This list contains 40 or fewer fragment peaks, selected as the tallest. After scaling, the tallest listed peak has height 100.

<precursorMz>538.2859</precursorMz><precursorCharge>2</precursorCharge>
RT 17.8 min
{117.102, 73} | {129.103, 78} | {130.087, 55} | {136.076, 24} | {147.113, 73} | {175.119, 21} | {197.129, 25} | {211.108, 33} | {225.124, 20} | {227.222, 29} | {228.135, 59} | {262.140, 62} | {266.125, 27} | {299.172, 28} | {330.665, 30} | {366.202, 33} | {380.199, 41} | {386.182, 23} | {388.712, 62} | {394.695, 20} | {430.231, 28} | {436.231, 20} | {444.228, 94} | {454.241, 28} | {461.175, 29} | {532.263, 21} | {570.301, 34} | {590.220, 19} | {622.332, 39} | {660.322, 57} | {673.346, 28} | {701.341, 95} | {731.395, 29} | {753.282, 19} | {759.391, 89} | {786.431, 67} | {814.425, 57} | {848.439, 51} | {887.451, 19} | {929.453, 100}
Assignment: VRQEGMLDK [0.75]; alternatively VQREGMLDK [0.15]
Two adjacent residues could be the other way round.
Precursor neutral mass: 1074.557 Da
What each peak is for the leading candidate: 129.103: y1-H2O | 130.087: y1-NH3 | 147.113: y1 | 262.140: y2 | 570.301: b5 | 673.346: a6 | 701.341: b6 | 786.431: a7 | 814.425: b7 | 929.453: b8

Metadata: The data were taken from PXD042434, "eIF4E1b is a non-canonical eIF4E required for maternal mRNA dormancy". The analysed material came from Danio rerio. The sample was digested using trypsin. Fragmentation technique: HCD.